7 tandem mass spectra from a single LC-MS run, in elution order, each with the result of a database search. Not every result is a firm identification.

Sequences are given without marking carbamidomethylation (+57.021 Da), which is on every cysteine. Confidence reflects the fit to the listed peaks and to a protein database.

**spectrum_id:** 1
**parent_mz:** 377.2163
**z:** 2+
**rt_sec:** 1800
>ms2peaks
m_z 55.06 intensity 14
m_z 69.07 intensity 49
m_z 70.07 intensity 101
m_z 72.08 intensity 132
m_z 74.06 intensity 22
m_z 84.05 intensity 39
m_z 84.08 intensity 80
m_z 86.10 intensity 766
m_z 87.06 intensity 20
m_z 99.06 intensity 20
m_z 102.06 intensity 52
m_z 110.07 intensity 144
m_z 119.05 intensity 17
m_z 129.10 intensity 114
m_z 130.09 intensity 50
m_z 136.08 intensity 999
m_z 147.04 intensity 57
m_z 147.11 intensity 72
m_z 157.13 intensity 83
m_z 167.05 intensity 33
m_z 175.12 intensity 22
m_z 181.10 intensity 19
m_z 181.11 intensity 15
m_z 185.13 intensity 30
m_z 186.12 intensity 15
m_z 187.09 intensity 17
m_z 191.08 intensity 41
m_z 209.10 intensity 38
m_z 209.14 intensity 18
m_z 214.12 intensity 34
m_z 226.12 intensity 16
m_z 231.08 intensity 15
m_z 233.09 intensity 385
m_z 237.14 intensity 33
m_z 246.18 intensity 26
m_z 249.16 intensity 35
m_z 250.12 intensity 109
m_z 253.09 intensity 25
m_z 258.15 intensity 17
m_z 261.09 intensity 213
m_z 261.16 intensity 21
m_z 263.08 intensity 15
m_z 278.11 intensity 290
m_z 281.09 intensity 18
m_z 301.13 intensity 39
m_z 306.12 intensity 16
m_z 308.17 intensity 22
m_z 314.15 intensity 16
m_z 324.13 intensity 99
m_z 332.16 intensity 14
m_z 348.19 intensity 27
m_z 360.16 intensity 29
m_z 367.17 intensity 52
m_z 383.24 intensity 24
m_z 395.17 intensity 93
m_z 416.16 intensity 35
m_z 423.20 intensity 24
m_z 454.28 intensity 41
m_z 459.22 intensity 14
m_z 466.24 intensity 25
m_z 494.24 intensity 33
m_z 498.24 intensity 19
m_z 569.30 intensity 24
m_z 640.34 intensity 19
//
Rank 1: IADAHVK
Estimated confidence: highly likely
Not ruled out: none
Mods: none
Elemental formula: C33H56N10O10
Matched intensity: 37%
Identified fragments: imm. V 72.08; imm. K-NH3 84.08; imm. L/I 86.10; imm. H 110.07; y1-H2O 129.10; y1-NH3 130.09; y1 147.11; a2 157.13; b2 185.13; y2 246.18; internal AHV 308.17; internal DAH 324.13; y3 383.24; internal ADAH 395.17; internal DAHV 423.20; y4 454.28; y5 569.30; y6 640.34

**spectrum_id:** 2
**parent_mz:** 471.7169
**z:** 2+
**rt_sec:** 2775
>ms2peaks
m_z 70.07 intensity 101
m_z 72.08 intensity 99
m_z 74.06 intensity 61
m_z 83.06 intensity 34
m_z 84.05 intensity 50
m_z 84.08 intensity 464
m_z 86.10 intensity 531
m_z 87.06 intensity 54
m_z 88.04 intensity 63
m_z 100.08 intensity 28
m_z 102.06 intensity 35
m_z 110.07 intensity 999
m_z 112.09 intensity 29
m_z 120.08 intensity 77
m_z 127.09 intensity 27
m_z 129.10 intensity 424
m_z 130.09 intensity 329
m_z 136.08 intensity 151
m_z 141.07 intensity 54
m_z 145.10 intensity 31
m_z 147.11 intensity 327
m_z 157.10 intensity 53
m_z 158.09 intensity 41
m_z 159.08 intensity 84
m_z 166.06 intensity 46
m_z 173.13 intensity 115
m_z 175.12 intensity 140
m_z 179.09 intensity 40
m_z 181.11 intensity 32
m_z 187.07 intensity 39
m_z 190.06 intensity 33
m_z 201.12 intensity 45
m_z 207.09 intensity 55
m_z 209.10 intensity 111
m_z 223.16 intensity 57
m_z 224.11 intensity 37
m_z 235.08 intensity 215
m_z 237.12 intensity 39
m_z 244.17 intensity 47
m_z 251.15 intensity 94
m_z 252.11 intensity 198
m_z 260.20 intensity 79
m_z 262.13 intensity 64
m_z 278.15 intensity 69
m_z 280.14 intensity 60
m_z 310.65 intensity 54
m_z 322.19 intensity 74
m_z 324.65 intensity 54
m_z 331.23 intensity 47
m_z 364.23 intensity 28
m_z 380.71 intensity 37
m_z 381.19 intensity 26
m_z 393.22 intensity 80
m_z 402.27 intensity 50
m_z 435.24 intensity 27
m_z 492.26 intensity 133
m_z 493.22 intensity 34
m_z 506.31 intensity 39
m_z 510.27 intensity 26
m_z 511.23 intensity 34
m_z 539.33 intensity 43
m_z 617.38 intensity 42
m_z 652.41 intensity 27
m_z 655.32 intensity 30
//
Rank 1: GETYVDMK
Estimated confidence: more likely than not
Not ruled out: none
Identified fragments: imm. V 72.08; imm. T 74.06; imm. E-H2O 84.05; imm. K-NH3 84.08; imm. D 88.04; imm. E 102.06; y1-H2O 129.10; y1-NH3 130.09; imm. Y 136.08; y1 147.11; a2 159.08; b2 187.07; y2 278.15; y5 655.32
Apparently also in the isolation window: NHSATHLLHAALK, 3+, precursor 471.60. Ions: b2 252.11; y2 260.20; y3 331.23; y4 402.27; b5 511.23; y5 539.33; y6 652.41

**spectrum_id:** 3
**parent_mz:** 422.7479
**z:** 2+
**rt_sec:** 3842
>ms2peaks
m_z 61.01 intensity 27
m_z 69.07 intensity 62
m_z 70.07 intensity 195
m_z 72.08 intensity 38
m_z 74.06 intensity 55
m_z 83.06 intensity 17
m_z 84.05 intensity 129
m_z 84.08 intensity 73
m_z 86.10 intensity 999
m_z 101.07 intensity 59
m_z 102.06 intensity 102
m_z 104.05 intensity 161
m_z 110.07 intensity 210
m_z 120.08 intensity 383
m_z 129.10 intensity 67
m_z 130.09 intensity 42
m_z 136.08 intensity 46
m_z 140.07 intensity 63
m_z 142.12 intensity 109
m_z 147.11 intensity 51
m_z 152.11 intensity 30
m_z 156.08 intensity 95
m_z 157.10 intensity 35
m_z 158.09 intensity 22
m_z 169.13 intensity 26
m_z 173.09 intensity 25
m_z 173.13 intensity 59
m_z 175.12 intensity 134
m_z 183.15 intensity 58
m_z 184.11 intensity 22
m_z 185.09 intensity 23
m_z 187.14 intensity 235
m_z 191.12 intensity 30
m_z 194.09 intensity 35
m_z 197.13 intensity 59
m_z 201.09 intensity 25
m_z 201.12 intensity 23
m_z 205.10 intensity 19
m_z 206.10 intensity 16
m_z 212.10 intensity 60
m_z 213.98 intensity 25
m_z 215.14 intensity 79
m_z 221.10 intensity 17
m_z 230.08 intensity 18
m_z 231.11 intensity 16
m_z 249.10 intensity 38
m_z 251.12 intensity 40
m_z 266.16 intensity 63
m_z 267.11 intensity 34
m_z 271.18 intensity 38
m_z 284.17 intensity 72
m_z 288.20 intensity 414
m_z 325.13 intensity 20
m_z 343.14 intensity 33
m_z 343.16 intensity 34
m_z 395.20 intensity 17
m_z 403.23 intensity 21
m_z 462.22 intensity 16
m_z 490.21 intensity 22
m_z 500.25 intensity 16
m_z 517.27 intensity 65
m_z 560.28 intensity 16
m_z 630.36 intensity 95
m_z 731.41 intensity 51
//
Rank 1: ITLNDLR
Estimated confidence: highly likely
Not ruled out: none
Mods: none
Elemental formula: C36H65N11O12
Matched intensity: 45%
Identified fragments: imm. T 74.06; imm. L/I 86.10; y1-NH3 158.09; y1 175.12; a2 187.14; b2-H2O 197.13; b2 215.14; internal ND 230.08; y2-NH3 271.18; y2 288.20; internal LND 343.16; y3 403.23; y4-NH3 500.25; y4 517.27; y5 630.36; y6 731.41

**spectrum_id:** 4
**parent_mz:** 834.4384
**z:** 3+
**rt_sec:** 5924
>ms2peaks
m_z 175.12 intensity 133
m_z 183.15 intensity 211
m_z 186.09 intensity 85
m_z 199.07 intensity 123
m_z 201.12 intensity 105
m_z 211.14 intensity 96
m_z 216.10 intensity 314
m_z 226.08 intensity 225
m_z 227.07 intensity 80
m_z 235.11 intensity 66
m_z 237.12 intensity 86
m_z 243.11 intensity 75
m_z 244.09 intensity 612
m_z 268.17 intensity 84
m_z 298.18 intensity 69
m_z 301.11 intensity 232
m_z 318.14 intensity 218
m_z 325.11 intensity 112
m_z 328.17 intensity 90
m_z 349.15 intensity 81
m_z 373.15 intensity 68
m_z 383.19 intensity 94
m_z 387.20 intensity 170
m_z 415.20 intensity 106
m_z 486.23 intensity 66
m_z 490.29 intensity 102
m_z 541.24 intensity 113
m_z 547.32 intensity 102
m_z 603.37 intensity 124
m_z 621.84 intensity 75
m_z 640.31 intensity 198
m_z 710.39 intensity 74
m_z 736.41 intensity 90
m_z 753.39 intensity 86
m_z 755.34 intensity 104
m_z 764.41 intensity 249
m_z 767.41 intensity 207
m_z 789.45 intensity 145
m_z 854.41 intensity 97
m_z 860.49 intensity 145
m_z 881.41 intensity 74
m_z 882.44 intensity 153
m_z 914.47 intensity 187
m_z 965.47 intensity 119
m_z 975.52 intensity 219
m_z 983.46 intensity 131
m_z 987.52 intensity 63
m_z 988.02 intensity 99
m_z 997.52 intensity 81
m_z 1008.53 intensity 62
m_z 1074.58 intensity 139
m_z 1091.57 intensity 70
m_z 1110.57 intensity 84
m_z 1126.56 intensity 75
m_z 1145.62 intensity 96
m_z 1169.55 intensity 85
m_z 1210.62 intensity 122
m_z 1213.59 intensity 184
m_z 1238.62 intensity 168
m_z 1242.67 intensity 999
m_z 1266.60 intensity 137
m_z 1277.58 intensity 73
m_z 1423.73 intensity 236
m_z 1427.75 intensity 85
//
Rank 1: unknown

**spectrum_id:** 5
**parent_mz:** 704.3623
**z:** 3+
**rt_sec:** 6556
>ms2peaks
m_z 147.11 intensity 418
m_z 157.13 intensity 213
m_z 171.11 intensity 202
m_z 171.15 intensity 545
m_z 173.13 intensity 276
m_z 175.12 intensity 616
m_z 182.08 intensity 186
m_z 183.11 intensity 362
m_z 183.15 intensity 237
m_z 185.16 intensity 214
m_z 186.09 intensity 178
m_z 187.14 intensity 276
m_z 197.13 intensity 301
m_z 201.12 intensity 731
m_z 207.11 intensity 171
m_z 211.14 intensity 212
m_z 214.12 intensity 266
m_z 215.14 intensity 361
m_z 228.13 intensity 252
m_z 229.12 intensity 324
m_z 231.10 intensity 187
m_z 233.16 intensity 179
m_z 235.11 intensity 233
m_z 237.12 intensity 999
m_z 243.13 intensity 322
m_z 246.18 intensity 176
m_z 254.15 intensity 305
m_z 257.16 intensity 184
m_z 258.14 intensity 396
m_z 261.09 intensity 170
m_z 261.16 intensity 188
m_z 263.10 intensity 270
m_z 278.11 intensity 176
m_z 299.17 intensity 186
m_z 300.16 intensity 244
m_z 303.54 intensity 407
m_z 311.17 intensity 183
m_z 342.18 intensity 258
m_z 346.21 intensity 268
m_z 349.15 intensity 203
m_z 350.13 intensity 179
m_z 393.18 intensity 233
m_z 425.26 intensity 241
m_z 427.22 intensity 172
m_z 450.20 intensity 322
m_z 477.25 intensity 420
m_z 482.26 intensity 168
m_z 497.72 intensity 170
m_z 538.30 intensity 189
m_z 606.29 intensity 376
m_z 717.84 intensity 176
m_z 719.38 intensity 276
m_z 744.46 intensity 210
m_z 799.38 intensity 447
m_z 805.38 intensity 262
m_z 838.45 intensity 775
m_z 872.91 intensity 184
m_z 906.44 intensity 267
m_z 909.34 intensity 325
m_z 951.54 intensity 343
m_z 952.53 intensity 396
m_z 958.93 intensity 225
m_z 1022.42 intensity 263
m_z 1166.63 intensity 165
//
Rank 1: no peptide assigned
A peptide near this m/z would explain some peaks: VNQIGTLTETFDAIEMAQK, 3+, precursor 703.69. Ions: y1 147.11; b2 214.12; b3 342.18; y3 346.21; y4 477.25; y5 606.29; y6 719.38

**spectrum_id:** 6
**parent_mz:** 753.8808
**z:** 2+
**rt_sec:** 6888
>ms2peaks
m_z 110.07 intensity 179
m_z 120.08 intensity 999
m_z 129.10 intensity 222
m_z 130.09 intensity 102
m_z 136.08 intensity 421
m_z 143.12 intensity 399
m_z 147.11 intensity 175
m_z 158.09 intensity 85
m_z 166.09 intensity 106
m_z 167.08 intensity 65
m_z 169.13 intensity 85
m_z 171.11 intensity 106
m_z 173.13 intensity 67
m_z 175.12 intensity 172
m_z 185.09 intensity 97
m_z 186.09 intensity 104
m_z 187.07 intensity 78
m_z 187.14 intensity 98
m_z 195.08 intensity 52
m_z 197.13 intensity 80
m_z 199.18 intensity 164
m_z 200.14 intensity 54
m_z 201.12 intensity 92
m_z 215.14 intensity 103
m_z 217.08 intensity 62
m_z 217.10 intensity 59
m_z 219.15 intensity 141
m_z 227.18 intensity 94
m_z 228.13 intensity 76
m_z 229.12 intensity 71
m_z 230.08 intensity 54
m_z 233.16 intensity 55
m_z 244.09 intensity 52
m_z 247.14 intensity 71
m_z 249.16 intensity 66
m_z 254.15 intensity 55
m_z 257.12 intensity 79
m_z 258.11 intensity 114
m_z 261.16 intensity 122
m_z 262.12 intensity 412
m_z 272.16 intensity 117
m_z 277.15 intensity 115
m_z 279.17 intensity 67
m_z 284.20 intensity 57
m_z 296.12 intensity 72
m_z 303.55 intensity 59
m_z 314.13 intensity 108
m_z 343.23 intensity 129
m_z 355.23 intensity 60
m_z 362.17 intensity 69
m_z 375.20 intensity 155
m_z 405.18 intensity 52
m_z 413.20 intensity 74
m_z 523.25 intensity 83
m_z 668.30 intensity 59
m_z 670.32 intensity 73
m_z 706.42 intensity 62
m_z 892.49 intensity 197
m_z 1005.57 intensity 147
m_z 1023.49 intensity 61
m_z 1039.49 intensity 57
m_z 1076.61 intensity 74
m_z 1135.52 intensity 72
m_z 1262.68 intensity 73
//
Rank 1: none found

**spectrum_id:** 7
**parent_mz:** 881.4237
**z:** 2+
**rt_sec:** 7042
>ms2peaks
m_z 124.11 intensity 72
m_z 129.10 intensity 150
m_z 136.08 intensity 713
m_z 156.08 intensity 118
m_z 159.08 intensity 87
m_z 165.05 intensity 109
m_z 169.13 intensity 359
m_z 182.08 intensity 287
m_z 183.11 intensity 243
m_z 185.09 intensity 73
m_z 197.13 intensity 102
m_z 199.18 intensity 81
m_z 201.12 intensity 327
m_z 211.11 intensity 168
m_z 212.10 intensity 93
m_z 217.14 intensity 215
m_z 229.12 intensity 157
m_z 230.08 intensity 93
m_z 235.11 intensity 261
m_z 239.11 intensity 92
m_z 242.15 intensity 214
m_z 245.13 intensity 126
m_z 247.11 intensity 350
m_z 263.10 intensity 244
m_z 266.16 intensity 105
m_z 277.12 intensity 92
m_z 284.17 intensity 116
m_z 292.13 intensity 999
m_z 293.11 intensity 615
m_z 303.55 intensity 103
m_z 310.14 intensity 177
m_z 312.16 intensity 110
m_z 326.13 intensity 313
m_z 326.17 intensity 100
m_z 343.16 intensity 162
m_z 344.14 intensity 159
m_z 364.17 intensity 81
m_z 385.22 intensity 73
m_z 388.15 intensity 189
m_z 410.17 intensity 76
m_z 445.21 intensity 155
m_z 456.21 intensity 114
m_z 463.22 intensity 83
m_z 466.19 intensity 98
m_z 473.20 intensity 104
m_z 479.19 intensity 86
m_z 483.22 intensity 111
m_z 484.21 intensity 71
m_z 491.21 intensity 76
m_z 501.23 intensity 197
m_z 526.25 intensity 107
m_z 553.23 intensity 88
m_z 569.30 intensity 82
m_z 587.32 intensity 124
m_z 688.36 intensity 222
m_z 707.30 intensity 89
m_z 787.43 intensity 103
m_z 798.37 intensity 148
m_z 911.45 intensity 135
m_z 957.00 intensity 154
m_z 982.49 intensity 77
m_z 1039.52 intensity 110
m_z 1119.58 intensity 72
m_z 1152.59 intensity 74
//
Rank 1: no confident match
A peptide near this m/z would explain some peaks: LMVDMAHIAGLVAAGLHPNPVEYADFVTTTTHK, 4+, precursor 880.70. Ions: b2 245.13; y2 284.17; y3 385.22; y5 587.32; y6 688.36; y7 787.43; b7 798.37; b8 911.45; b9 982.49; b11 1152.59

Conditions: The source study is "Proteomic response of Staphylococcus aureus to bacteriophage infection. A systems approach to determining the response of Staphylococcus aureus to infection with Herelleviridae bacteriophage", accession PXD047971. This sample is of Staphylococcus aureus origin. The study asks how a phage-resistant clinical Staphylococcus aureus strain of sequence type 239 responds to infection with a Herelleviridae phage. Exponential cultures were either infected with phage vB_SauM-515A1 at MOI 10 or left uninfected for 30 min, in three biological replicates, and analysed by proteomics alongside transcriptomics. The sample: strain: SA191REV (sequence type 239); material: cells; medium: LB. The peptides come from proteins digested with trypsin. Run on Q Exactive HF.